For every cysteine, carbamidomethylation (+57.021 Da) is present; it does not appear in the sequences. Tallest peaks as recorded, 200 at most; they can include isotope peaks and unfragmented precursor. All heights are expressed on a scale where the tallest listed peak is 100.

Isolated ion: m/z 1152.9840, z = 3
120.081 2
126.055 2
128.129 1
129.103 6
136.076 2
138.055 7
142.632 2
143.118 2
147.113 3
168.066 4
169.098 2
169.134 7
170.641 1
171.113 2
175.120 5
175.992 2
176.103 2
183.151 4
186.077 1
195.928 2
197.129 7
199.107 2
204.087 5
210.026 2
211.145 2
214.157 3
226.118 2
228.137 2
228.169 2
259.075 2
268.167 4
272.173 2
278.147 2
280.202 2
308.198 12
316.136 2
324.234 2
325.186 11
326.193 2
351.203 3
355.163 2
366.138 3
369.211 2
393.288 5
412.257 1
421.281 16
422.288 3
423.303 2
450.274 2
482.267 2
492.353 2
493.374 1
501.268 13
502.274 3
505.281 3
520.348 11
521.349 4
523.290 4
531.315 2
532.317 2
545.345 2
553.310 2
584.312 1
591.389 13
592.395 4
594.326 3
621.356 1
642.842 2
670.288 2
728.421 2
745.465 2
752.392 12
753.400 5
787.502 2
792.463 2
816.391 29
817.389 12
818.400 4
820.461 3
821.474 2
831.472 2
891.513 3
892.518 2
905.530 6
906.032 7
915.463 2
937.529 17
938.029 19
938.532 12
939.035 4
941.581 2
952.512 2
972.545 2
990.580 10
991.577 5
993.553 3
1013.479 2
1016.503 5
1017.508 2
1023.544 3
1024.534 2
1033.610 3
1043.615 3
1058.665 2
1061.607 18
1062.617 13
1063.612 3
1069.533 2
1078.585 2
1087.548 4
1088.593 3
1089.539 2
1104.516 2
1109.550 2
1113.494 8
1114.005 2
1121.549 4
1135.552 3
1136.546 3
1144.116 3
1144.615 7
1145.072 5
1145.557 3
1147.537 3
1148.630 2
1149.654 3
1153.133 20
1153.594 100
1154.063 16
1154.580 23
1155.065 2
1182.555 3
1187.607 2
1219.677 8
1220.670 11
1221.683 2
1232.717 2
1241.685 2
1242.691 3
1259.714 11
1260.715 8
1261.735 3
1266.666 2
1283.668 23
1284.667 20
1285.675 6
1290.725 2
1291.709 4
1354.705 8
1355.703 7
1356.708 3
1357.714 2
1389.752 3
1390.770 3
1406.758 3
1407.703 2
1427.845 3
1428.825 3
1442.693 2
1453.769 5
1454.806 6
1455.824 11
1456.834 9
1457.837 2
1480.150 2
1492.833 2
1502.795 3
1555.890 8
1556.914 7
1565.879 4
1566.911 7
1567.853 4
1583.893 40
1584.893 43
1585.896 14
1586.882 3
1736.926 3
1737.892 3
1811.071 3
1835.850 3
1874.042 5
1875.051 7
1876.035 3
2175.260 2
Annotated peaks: 129.103 is y1-H2O; 147.113 is y1; 199.107 is a2; 268.167 is internal PAV; 308.198 is internal PPI; 316.136 is internal PAM[Oxidation]; 325.186 is internal PVQ; 355.163 is internal PQE; 369.211 is internal VAPT; 421.281 is internal PPII; 422.288 is internal PPII 13C; 482.267 is b4; 501.268 is y4; 502.274 is y4 13C; 520.348 is internal PPIIV; 521.349 is internal PPIIV 13C; 523.290 is internal PTPVQ; 531.315 is b11++; 553.310 is b5; 591.389 is internal PPIIVA; 592.395 is internal PPIIVA 13C; 621.356 is b13-H2O++; 670.288 is internal PAM[Oxidation]PQE; 728.421 is b15++; 752.392 is y7-CH4SO; 753.400 is y7-CH4SO 13C; 792.463 is b16++; 816.391 is y7; 817.389 is y7 13C; 818.400 is y7 13C2; 820.461 is b8; 831.472 is y16-H2O++; 891.513 is b9; 892.518 is b9 13C; 905.530 is y18-CH4SO++; 906.032 is y18-CH4SO++ 13C; 915.463 is y8; 937.529 is y18++; 938.029 is y18++ 13C; 938.532 is y18++ 13C2; 939.035 is y18++ 13C3; 952.512 is y9-CH4SO; 990.580 is b10; 991.577 is b10 13C; 1016.503 is y9; 1017.508 is y9 13C; 1023.544 is y10-CH4SO; 1033.610 is a11; 1043.615 is b11-H2O; 1061.607 is b11; 1062.617 is b11 13C; 1063.612 is b11 13C2; 1069.533 is y10-H2O; 1087.548 is y10; 1219.677 is y12-CH4SO; 1220.670 is y12-CH4SO 13C; 1221.683 is y12-CH4SO 13C2; 1241.685 is b13-H2O; 1242.691 is b13-NH3; 1259.714 is b13; 1260.715 is b13 13C; 1283.668 is y12; 1284.667 is y12 13C; 1285.675 is y12 13C2; 1354.705 is y13; 1355.703 is y13 13C; 1356.708 is y13 13C2; 1357.714 is y13 13C3; 1427.845 is a15; 1453.769 is y14; 1455.824 is b15; 1456.834 is b15 13C; 1457.837 is b15 13C2; 1555.890 is a16; 1565.879 is b16-H2O; 1583.893 is b16; 1584.893 is b16 13C; 1585.896 is b16 13C2; 1874.042 is y18; 1875.051 is y18 13C
Proposed peptide: EPVRAPAVAVAPTPVQPPIIVAPVATVPAM[Oxidation]PQEK (high)
Monoisotopic mass: 3455.9214 Da; Explained intensity: 58%; Cleavages seen: 18 of 33; Measured neutral mass: 3455.930 Da; Order not fixed by the main ion series: E1-R4, P6-V8, P12-T13, P14-V15, P17-I20, P23-V24, P28-M30, P31-E33

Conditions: Organism of origin: Homo sapiens. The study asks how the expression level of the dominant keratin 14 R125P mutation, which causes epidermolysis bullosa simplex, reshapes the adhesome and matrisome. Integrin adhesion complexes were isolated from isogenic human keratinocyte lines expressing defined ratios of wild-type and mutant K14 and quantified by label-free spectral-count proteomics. Recorded for this sample: material: integrin adhesion complexes from keratinocytes; time: 72 h culture; extract: DTBP-crosslinked integrin adhesion complex isolation, in-gel trypsin digestion. The proteins underwent trypsin digestion. MS instrument: Q Exactive HF.